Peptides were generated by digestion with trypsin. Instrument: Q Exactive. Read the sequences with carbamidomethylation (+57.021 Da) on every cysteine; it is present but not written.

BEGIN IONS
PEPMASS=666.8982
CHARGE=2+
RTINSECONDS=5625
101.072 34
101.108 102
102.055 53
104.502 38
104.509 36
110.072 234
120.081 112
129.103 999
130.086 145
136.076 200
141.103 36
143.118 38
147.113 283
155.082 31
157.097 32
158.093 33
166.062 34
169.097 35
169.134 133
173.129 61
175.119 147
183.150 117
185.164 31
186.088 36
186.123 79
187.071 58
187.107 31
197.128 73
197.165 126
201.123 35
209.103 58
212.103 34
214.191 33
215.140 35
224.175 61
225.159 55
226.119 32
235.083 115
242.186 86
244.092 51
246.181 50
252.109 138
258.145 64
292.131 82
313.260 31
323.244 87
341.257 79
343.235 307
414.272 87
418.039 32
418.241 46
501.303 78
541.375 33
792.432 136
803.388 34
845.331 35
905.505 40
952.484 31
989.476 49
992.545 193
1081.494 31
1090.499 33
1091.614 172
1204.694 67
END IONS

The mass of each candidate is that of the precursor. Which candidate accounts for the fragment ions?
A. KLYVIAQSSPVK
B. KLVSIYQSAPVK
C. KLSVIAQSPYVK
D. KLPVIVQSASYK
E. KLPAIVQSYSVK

(B)
Matching the b and y ions to the spectrum gives 6 for A, 13 for B, 8 for C, 4 for D and 5 for E.

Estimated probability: 99%
Fragment matches:
y1: 147.113
y2: 246.181
y3: 343.235
y4: 414.272
y5: 501.303
y7: 792.432
y8: 905.505
y9: 992.545
y10: 1091.614
y11: 1204.694
b2: 242.186
b3: 341.257
b5: 541.375
y1-H2O: 129.103
y1-NH3: 130.086
b2-H2O: 224.175
b2-NH3: 225.159
b3-H2O: 323.244
a1: 101.108
a2: 214.191
a3: 313.260
immonium Q: 101.072
immonium Y: 136.076